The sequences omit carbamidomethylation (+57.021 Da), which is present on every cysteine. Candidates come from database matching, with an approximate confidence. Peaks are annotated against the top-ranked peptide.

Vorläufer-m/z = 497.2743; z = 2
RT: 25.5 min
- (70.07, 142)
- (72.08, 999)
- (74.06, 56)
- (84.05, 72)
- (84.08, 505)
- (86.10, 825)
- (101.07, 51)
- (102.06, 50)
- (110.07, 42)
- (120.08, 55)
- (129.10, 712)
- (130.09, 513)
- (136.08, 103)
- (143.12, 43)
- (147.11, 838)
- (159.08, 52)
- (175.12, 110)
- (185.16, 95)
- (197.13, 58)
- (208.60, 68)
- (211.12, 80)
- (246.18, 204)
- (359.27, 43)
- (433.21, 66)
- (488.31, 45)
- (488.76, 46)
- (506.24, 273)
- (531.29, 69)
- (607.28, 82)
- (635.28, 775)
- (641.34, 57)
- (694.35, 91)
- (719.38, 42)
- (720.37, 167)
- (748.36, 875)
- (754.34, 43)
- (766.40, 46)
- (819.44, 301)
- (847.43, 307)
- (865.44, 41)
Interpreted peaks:
| m/z | ion |
|---|---|
| 147.11 | y_1+ |
| 246.18 | y_2+ |
| 359.27 | y_3+ |
| 488.31 | y_4+ |
| 766.40 | y_6+ |
| 506.24 | b_4+ |
| 635.28 | b_5+ |
| 748.36 | b_6+ |
| 847.43 | b_7+ |
| 129.10 | y_1-H2O+ |
| 130.09 | y_1-NH3+ |
| 211.12 | b_2-NH3+ |
| 607.28 | a_5+ |
| 720.37 | a_6+ |
| 819.44 | a_7+ |
| 488.76 | parent-NH3++ |
| 72.08 | imm V |
| 84.05 | imm E-H2O |
| 84.08 | imm K-NH3 |
| 86.10 | imm L/I |
| 102.06 | imm E |
| 136.08 | imm Y |
Match: ARYDELVK
How sure: 99%
Formula: C44H72N12O14 | Intensity explained: 87% | Bonds covered: 5 of 7 | Precursor neutral mass: 992.534 Da

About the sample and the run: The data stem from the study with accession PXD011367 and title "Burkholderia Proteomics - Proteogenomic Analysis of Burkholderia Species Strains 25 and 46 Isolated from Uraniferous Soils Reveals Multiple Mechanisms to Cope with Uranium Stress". Species: Burkholderia sp. H5.7(2011). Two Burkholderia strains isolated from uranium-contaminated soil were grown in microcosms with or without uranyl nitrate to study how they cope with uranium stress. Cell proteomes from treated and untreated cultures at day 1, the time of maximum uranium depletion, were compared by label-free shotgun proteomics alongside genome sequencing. Sample conditions: strain: SRS-46; genome: SAMN08567954; material: cells; treatment: uranyl nitrate; dose: 1000 µM uranium; time: 1 day; medium: 4 M medium with 0.04% yeast extract. Proteins were proteolysed with trypsin. Data acquired on Q Exactive.